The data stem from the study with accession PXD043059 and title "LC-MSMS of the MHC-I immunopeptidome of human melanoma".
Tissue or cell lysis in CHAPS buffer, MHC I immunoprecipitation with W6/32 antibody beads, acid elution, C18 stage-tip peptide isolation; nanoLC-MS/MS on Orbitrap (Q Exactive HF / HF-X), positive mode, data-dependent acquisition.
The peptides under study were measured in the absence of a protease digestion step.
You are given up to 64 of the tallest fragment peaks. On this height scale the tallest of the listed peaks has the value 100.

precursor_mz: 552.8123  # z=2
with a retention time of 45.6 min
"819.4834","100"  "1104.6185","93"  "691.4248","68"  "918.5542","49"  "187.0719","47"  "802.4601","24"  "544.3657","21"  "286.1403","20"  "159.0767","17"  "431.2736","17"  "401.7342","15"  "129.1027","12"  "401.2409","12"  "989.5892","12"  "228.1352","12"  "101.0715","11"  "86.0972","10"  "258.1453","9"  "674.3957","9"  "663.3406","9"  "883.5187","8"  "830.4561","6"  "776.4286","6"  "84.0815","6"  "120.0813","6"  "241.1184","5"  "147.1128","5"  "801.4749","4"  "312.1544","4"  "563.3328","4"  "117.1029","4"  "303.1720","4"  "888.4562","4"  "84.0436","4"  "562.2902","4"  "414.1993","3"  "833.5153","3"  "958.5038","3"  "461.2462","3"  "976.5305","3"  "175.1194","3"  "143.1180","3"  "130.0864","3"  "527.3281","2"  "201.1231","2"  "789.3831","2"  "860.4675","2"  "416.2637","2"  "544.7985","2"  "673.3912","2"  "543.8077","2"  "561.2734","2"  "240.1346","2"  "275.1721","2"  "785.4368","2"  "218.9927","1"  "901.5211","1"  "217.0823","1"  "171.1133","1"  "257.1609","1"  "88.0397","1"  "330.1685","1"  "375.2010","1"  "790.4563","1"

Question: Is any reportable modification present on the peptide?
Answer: None to report.

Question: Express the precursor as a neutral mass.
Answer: Taking the proton mass 1.00728 off the m/z and then multiplying by 2 gives 1103.610 Da.

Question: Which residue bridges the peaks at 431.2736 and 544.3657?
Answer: The interval measures 113.0921 and matches leucine or isoleucine (L/I), residue mass 113.0841.

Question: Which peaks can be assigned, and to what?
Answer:
y1 147.1128
y2 275.1721
y3 431.2736
y4 544.3657
y5 691.4248
y6 819.4834
y7 918.5542
y8 989.5892
b2 187.0719
b3 286.1403
b4 414.1993
b5 561.2734
b7 830.4561
b8 958.5038
y1-H2O 129.1027
y1-NH3 130.0864
y2-H2O 257.1609
y4-NH3 527.3281
y5-NH3 674.3957
y6-NH3 802.4601
y6-NH3^2+ 401.7342
y7-NH3 901.5211
a1 88.0397
a2 159.0767
a3 258.1453
precursor-H2O^2+ 543.8077
precursor 1104.6185
int AV-CO 143.1180
int AV 171.1133
int VQ 228.1352
int VQF 375.2010
Q-NH3 immonium 84.0436
K-NH3 immonium 84.0815
L/I immonium 86.0972
Q immonium 101.0715
F immonium 120.0813

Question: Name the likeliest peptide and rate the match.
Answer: DAVQFIRQK
Est. probability: 99%
Could also be: none

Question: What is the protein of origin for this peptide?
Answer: Protein tyrosine phosphatase type IVA 1 (PTP4A1, Q93096), residues 128 to 136 (shared; other genes: 1).

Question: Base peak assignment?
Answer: Ion: y6. m/z: 819.4834. Corresponds to the last 6 residues (QFIRQK), charge 1+.